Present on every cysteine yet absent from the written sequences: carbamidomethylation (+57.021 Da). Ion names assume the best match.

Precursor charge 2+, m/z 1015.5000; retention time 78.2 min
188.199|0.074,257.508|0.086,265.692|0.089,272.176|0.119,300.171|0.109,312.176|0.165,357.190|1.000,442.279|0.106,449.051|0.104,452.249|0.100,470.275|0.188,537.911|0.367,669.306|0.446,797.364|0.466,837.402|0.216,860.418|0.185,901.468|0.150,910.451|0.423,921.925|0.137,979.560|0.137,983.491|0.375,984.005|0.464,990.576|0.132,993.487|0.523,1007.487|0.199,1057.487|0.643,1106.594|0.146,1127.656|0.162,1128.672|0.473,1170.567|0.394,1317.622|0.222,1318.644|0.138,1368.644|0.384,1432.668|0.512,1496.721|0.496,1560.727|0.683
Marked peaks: {"internal WI-28": 272.176, "internal WI": 300.171, "y2": 312.176, "b3": 357.190, "a4": 442.279, "b4": 470.275, "y5": 669.306, "y6": 797.364, "y13^2": 837.402, "b7": 860.418, "y7": 910.451, "y14-17^2": 921.925, "y8-64": 993.487, "y8": 1057.487, "y9": 1170.567, "y10": 1317.622, "y11": 1432.668, "y12-64": 1496.721, "y12": 1560.727}
Suggested sequence: VAWIQDFIM(+15.99)LQNNEHR
P(correct): 99%
Chemical formula: C90H136N26O26S; Precursor error: +0.7 ppm; Backbone bonds with an ion: 10 of 15; Observed mass: 2028.985 Da; Order not shown by the fragments: V1-W3, N12-E14, H15-R16

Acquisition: The sample was obtained from Homo sapiens. The sample: material: exosomes (extracellular vesicles) from AML blasts; clinical group: acute myeloid leukemia; method: LC-MS/MS, Q Exactive. The protease used was trypsin. Ions fragmented via HCD.